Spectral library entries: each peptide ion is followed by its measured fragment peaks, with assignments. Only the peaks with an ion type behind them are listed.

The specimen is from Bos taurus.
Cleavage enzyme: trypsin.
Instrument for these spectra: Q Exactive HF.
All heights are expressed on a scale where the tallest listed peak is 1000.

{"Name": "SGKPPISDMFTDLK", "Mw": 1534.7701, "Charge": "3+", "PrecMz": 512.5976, "msms": [[120.081, 1000, "imm(F)"], [129.103, 806, "y1-H2O"], [130.086, 217, "y1-NH3"], [147.113, 476, "y1"], [260.196, 401, "y2"], [370.208, 194, "b4"], [375.226, 166, "y3"], [391.704, 188, "b8^2"], [467.259, 305, "b5"], [476.272, 240, "y4"], [580.344, 134, "b6"], [623.337, 602, "y5"], [782.403, 223, "b8"], [869.404, 276, "y7"], [956.439, 220, "y8"]]}
Probability correct: 0.99

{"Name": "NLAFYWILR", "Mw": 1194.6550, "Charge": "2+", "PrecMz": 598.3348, "msms": [[86.097, 619, "imm(L/I)"], [120.081, 212, "imm(F)"], [136.075, 96, "imm(Y)"], [159.091, 43, "imm(W)"], [175.118, 148, "y1"], [200.139, 1000, "a2"], [211.106, 61, "b2-NH3"], [228.134, 611, "b2"], [271.177, 87, "a3"], [281.160, 53, "b3-H2O"], [282.145, 53, "b3-NH3"], [288.201, 55, "y2"], [299.170, 304, "b3"], [401.285, 93, "y3"], [587.364, 247, "y4"], [750.427, 340, "y5"], [897.497, 467, "y6"], [968.533, 687, "y7"]]}
Probability correct: 0.99